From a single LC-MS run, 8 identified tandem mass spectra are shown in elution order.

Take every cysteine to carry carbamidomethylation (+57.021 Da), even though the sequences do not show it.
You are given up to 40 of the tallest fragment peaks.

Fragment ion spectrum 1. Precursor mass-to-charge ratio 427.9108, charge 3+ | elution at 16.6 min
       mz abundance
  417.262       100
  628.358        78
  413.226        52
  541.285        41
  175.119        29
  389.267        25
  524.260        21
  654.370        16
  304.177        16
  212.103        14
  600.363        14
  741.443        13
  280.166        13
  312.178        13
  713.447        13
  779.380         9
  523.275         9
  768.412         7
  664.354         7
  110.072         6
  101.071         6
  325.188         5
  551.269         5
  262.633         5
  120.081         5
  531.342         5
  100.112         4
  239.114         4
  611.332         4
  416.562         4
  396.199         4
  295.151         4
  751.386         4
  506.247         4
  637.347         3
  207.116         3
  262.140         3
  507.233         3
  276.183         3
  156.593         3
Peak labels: 175.119 (y(1)), 312.178 (y(2)), 156.593 (y(2)^2+), 413.226 (y(3)), 207.116 (y(3)^2+), 541.285 (y(4)), 654.370 (y(5)), 768.412 (y(6)), 304.177 (b(2)), 417.262 (b(3)), 628.358 (b(5)), 741.443 (b(6)), 295.151 (y(2)-NH3), 396.199 (y(3)-NH3), 523.275 (y(4)-H2O), 524.260 (y(4)-NH3), 262.140 (y(4)-H2O^2+), 262.633 (y(4)-NH3^2+), 637.347 (y(5)-NH3), 751.386 (y(6)-NH3), 611.332 (b(5)-NH3), 276.183 (a(2)), 389.267 (a(3)), 600.363 (a(5)), 713.447 (a(6)), 212.103 (internal PN), 239.114 (internal TH), 325.188 (internal LPN), 101.071 (immonium Q), 110.072 (immonium H), 120.081 (immonium F)
Candidates:
* RFLPNLQTHR (very high)
Elemental formula: C57H92N20O14
Cleavages seen: 8 of 9
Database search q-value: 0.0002
From protein: Large ribosomal subunit protein bL28 (rpmB, Q9KVC8)
Protein positions: 28-37
Protein's organism: Vibrio cholerae

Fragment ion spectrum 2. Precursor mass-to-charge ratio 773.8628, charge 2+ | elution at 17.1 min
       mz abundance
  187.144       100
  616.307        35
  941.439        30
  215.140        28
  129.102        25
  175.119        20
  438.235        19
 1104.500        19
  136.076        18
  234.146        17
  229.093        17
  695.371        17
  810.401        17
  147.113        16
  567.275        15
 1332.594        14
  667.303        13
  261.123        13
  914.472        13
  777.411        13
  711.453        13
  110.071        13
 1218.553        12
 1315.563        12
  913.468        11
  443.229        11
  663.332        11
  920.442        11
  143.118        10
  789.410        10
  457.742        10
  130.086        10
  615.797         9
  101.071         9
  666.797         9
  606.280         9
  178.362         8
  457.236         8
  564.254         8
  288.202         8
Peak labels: 147.113 (y(1)), 234.146 (y(2)), 438.235 (y(4)), 567.275 (y(5)), 695.371 (y(6)), 810.401 (y(7)), 941.439 (y(8)), 1104.500 (y(9)), 1218.553 (y(10)), 1332.594 (y(11)), 666.797 (y(11)^2+), 215.140 (b(2)), 443.229 (b(4)), 606.280 (b(5)), 129.102 (y(1)-H2O), 130.086 (y(1)-NH3), 1315.563 (y(11)-NH3), 187.144 (a(2)), 229.093 (internal NN), 136.076 (immonium Y), 667.303 (y(11)^2+ 13C)
Candidates:
* TLNNYMDKEGFSK (very high)
Elemental formula: C67H103N17O23S
Cleavages seen: 10 of 12
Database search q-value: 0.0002
From protein: DNA gyrase subunit B (gyrB, Q9KVX3)
Protein positions: 293-305
Protein's organism: Vibrio cholerae

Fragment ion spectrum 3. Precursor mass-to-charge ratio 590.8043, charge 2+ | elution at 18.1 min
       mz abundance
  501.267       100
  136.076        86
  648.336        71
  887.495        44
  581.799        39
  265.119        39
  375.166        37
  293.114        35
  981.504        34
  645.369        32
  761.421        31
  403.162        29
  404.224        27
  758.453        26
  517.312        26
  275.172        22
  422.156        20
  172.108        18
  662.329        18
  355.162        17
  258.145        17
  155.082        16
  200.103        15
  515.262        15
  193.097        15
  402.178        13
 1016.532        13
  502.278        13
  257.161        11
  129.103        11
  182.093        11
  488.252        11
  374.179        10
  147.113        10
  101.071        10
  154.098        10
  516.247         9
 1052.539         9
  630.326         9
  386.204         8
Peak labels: 147.113 (y(1)), 275.172 (y(2)), 501.267 (y(4)), 648.336 (y(5)), 761.421 (y(6)), 981.504 (y(8)), 1052.539 (y(9)), 200.103 (b(2)), 129.103 (y(1)-H2O), 257.161 (y(2)-H2O), 258.145 (y(2)-NH3), 386.204 (y(3)-H2O), 630.326 (y(5)-H2O), 182.093 (b(2)-H2O), 402.178 (b(4)-H2O), 403.162 (b(4)-NH3), 515.262 (b(5)-H2O), 516.247 (b(5)-NH3), 662.329 (b(6)-H2O), 101.071 (a(1)), 172.108 (a(2)), 581.799 (precursor-H2O^2+), 355.162 (internal PEQ), 136.076 (immonium Y)
Candidates:
* QAGYIFPEQK (very high)
Elemental formula: C55H81N13O16
Cleavages seen: 7 of 9
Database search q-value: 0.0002
From protein: cGAMP-activated phospholipase (capV, Q9KVG8)
Protein positions: 87-96
Protein's organism: Vibrio cholerae
Looks chimeric with: YEELQITAGR, 2+, precursor 590.30. Ions: 293.114 (b(2)), 404.224 (y(4)), 422.156 (b(3)), 517.312 (y(5)), 645.369 (y(6)), 758.453 (y(7)), 887.495 (y(8)), 1016.532 (y(9))

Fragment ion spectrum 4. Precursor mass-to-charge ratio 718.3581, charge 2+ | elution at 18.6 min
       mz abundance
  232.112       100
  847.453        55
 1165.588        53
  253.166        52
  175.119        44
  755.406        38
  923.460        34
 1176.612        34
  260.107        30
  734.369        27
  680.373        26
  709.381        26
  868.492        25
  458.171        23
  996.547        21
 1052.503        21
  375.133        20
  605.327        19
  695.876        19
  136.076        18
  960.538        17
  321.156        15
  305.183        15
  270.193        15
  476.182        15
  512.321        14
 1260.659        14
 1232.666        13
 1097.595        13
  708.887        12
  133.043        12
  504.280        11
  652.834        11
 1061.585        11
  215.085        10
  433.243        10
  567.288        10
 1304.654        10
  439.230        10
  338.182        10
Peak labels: 305.183 (y(3)), 433.243 (y(4)), 504.280 (y(5)), 605.327 (y(6)), 734.369 (y(7)), 847.453 (y(8)), 960.538 (y(9)), 1061.585 (y(10)), 1176.612 (y(11)), 260.107 (b(2)), 375.133 (b(3)), 476.182 (b(4)), 458.171 (b(4)-H2O), 133.043 (a(1)), 232.112 (a(2))
Candidates:
* CVDTIIETAQTGK (very high)
Elemental formula: C59H102N16O23S
Cleavages seen: 9 of 12
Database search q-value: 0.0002
From protein: Nitrogen regulatory protein P-II (VC_2239, Q9KPX3)
Protein positions: 75-87
Protein's organism: Vibrio cholerae

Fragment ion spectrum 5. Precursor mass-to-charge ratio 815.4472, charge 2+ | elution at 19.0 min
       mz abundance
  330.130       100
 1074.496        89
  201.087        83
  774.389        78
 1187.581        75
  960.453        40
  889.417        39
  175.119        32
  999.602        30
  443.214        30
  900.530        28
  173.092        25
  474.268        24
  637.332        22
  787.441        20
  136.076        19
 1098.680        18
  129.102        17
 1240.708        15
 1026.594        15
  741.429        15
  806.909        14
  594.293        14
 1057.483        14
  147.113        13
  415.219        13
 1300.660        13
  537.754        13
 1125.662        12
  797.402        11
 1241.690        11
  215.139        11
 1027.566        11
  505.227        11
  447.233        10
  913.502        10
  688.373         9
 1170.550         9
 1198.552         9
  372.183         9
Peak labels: 147.113 (y(1)), 505.227 (y(4)), 741.429 (b(7)), 913.502 (b(9)), 1026.594 (b(10)), 1125.662 (b(11)), 129.102 (y(1)-H2O), 372.183 (y(3)-H2O)
Candidates:
* LRVSVADTALVDQDK (high)
Elemental formula: C69H120N20O25
Cleavages seen: 5 of 14
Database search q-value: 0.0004
From protein: PTS system glucose-specific EIICB component (VC_2013, Q9KQI5)
Protein positions: 447-461
Protein's organism: Vibrio cholerae
Looks chimeric with: AEEILNADHYGLER, 2+, precursor 815.40. Ions: 175.119 (y(1)), 201.087 (b(2)), 330.130 (b(3)), 443.214 (b(4)), 474.268 (y(4)), 637.332 (y(5)), 774.389 (y(6)), 889.417 (y(7)), 960.453 (y(8)), 1074.496 (y(9)), 1187.581 (y(10)), 1300.660 (y(11))

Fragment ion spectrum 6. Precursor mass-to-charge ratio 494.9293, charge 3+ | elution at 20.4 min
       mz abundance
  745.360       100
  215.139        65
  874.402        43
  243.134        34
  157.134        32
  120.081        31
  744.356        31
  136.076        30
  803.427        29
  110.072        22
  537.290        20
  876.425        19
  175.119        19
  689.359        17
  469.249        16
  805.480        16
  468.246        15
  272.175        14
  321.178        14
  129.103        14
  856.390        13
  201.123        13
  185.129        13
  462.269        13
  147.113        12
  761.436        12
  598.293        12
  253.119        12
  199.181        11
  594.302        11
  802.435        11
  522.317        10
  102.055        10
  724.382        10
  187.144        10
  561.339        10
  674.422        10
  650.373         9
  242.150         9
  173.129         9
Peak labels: 175.119 (y(1)), 462.269 (y(4)), 561.339 (y(5)), 674.422 (y(6)), 110.072 (immonium H)
Candidates:
* HMPDNLTLVVTSR (high)
Elemental formula: C63H107N19O20S
Cleavages seen: 4 of 12
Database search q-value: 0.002
From protein: HTH-type transcriptional regulator MalT (malT, Q9KNF3)
Protein positions: 148-160
Protein's organism: Vibrio cholerae

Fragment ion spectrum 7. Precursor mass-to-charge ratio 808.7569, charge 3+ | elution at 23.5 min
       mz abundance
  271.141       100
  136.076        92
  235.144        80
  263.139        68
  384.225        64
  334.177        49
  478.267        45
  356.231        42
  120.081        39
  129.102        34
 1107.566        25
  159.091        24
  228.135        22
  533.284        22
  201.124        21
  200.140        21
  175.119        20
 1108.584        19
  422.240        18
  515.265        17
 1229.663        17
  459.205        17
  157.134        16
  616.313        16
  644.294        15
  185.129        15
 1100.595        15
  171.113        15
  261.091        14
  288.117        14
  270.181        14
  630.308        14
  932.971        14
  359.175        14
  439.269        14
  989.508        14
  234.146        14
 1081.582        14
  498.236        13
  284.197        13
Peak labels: 234.146 (y(2)), 478.267 (y(4)), 1107.566 (y(10)), 932.971 (y(17)^2+), 989.508 (y(18)^2+), 1081.582 (y(20)^2+), 263.139 (b(2)), 334.177 (b(3)), 129.102 (y(1)-H2O), 235.144 (a(2)), 157.134 (internal AI-CO), 171.113 (internal VA), 185.129 (internal AI), 284.197 (internal VAI), 120.081 (immonium F), 136.076 (immonium Y)
Candidates:
* YVAIIDATEDLIGNAHHLPFSK (high)
Elemental formula: C111H170N28O33
Cleavages seen: 7 of 21
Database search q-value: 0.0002
From protein: DNA repair protein (VC_1909, Q9KQT9)
Protein positions: 49-70
Protein's organism: Vibrio cholerae

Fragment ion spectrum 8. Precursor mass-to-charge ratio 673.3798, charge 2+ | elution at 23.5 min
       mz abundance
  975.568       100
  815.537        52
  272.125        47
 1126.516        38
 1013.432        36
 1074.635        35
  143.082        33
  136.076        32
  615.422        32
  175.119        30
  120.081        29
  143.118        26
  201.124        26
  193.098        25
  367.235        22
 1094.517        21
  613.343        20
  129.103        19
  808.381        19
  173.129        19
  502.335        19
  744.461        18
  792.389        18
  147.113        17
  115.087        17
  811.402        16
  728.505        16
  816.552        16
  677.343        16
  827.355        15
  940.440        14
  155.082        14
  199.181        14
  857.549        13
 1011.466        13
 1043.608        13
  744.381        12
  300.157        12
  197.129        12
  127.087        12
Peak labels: 175.119 (y(1)), 502.335 (y(4)), 615.422 (y(5)), 728.505 (y(6)), 815.537 (y(7)), 975.568 (y(8)), 1074.635 (y(9)), 143.082 (b(2)), 272.125 (b(3)), 115.087 (a(2)), 300.157 (internal AEV)
Candidates:
* AAEVCSILTILR (very high)
Elemental formula: C58H104N16O18S
Cleavages seen: 8 of 11
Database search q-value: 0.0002
From protein: GGDEF family protein (VC_A0080, Q9KN85)
Protein positions: 486-497
Protein's organism: Vibrio cholerae
Looks chimeric with: VVGDHMGMLATVMNGLAM[Oxidation]R, 3+, precursor 673.66. Ions: 677.343 (y(6)), 808.381 (y(7)), 827.355 (b(8)), 940.440 (b(9))

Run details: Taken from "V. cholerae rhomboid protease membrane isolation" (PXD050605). The sample material stems from Vibrio cholerae O1 biovar El Tor str. N16961. Cells lysed by French Press, membranes pelleted by ultracentrifugation, SDS-PAGE gel cut into 10 bands, in-gel trypsin digestion, nanoLC-MS/MS on Orbitrap Fusion Lumos, data-dependent acquisition. Sample conditions: strain: N16961; material: membrane fraction; fraction: gel band 10. Enzymatic digestion was performed using trypsin. Instrument: Orbitrap Fusion Lumos.